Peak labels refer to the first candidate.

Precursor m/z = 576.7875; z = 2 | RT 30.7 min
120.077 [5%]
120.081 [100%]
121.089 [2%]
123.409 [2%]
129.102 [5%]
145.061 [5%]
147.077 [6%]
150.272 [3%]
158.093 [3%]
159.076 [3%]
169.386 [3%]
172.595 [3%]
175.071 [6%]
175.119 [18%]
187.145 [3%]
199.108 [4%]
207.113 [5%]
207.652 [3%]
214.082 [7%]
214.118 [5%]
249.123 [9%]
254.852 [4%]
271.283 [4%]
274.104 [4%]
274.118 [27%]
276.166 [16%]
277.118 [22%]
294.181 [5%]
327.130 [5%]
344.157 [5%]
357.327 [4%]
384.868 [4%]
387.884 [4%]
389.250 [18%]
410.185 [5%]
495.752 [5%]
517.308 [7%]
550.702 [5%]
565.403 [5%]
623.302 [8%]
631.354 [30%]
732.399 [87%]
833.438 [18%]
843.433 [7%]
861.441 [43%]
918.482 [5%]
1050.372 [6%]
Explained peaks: 120.081 is imm(F) | 145.061 is b2 | 158.093 is y1-NH3 | 175.119 is y1 | 249.123 is FE-CO internal | 274.118 is b3-H2O | 276.166 is y2 | 277.118 is FE internal | 344.157 is TNQ internal | 389.250 is y3 | 495.752 is y8-H2O 2+ | 517.308 is y4 | 631.354 is y5 | 732.399 is y6 | 843.433 is y7-H2O | 861.441 is y7
Ranking:
#1 GSFETNQLTR, probability 0.99
Molecular formula: C48H77N15O18
Calculated monoisotopic mass: 1151.5571 Da
Precursor error: +2.9 ppm
Cleavages seen: 8 of 9
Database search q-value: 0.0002
Species: Candidatus Thiodictyon
Neutral mass: 1151.560 Da

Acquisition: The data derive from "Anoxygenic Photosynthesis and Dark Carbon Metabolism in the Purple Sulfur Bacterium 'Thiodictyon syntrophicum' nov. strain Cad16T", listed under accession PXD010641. The biological source of the sample is Candidatus Thiodictyon syntrophicum str. Cad16. Experimental condition: strain: Cad16T; genome: GCA_002813775.1; material: cells from in situ dialysis bag culture; medium: autotrophic Pfennig's medium II; setting: Lake Cadagno chemocline, in situ. Proteolysis: trypsin. Instrument: Q Exactive; fragmentation: HCD.